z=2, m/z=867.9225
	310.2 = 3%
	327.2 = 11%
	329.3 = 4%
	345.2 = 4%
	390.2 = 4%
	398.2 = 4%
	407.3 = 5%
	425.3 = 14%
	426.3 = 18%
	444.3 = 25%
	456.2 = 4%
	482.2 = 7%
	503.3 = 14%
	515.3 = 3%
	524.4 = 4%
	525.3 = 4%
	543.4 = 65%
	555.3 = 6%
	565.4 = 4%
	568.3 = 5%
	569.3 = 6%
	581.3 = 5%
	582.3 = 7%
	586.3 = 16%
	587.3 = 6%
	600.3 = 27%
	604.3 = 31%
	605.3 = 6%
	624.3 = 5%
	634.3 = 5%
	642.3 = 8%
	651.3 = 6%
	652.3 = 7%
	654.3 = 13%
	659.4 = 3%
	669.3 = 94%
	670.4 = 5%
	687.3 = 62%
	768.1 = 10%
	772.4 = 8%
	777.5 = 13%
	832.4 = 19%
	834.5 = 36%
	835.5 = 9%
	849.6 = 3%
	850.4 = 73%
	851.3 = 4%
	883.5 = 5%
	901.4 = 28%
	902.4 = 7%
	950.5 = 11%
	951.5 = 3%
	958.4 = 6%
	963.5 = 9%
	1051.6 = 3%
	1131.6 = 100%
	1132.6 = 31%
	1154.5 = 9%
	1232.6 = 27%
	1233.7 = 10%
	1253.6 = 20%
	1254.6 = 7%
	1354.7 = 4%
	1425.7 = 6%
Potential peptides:
1) TC[Carbamidomethyl]QITPAEGPVVTAQY (confidence 0.99)
Chemical formula: C75H119N19O26S; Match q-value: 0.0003; Species: Homo sapiens; Neutral mass: 1733.830 Da; Order not fixed by the main ion series: T1-Q3, P6-A7, P10-V11, Q15-Y16
Fragment annotation:
	310.2 = 3% "y2"
	327.2 = 11% "?"
	329.3 = 4% "?"
	345.2 = 4% "?"
	390.2 = 4% "b3"
	398.2 = 4% "?"
	407.3 = 5% "?"
	425.3 = 14% "?"
	426.3 = 18% "?"
	444.3 = 25% "?"
	456.2 = 4% "?"
	482.2 = 7% "y4"
	503.3 = 14% "b4"
	515.3 = 3% "?"
	524.4 = 4% "?"
	525.3 = 4% "?"
	543.4 = 65% "?"
	555.3 = 6% "?"
	565.4 = 4% "?"
	568.3 = 5% "?"
	569.3 = 6% "?"
	581.3 = 5% "y5"
	582.3 = 7% "?"
	586.3 = 16% "b5-H2O"
	587.3 = 6% "?"
	600.3 = 27% "?"
	604.3 = 31% "b5"
	605.3 = 6% "b5 iso1"
	624.3 = 5% "?"
	634.3 = 5% "?"
	642.3 = 8% "?"
	651.3 = 6% "?"
	652.3 = 7% "?"
	654.3 = 13% "?"
	659.4 = 3% "?"
	669.3 = 94% "?"
	670.4 = 5% "?"
	687.3 = 62% "?"
	768.1 = 10% "?"
	772.4 = 8% "b7"
	777.5 = 13% "y7"
	832.4 = 19% "?"
	834.5 = 36% "y8"
	835.5 = 9% "y8 iso1"
	849.6 = 3% "?"
	850.4 = 73% "?"
	851.3 = 4% "?"
	883.5 = 5% "b8-H2O"
	901.4 = 28% "b8"
	902.4 = 7% "b8 iso1"
	950.5 = 11% "?"
	951.5 = 3% "?"
	958.4 = 6% "b9"
	963.5 = 9% "y9"
	1051.6 = 3% "?"
	1131.6 = 100% "y11"
	1132.6 = 31% "y11 iso1"
	1154.5 = 9% "b11"
	1232.6 = 27% "y12"
	1233.7 = 10% "y12 iso1"
	1253.6 = 20% "b12"
	1254.6 = 7% "b12 iso1"
	1354.7 = 4% "b13"
	1425.7 = 6% "b14"

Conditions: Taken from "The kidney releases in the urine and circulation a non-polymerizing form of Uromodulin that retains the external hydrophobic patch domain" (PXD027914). The sample was taken from Homo sapiens. Sample details: method: Orbitrap Fusion Lumos, chymotrypsin digest, CID. enzyme=chymotrypsin. Fragment ions were generated by CID. Expect fragment mass errors of up to 0.5 m/z.